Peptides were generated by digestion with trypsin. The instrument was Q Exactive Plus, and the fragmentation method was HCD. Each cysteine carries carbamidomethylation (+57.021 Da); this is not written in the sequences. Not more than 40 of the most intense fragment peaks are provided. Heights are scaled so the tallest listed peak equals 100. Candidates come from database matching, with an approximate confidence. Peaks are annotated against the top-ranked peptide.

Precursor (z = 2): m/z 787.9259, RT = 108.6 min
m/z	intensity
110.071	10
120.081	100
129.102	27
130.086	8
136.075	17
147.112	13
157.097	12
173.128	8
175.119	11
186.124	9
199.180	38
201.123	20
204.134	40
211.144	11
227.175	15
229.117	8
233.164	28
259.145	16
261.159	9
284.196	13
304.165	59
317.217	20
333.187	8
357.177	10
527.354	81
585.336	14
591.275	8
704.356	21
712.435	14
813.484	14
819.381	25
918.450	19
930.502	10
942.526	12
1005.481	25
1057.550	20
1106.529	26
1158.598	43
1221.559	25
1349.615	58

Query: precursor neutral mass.
1573.837 Da, calculated as (m/z − 1.00728) × 2.

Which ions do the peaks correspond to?
147.112 [y1] | 204.134 [y2] | 317.217 [y3] | 527.354 [y5] | 712.435 [y7] | 813.484 [y8] | 942.526 [y9] | 1057.550 [y10] | 1158.598 [y11] | 157.097 [b2] | 304.165 [b3] | 130.086 [y1-17] | 186.124 [y2-18] | 129.102 [a2] | 199.180 [internal LI-28] | 211.144 [internal PL] | 227.175 [internal LI] | 233.164 [internal FI-28] | 261.159 [internal FI] | 284.196 [internal LIG] | 120.081 [immonium F]

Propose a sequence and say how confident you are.
GVFITN[Deamidated]ETGQPLIGK
P(correct): 0.99

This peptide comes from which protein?
Lysosomal alpha-glucosidase (Gaa, P70699), residues 465 to 479.

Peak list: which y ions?
y1, y2, y3, y5, y7, y8, y9, y10 and y11.

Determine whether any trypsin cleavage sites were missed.
Missed sites: 0.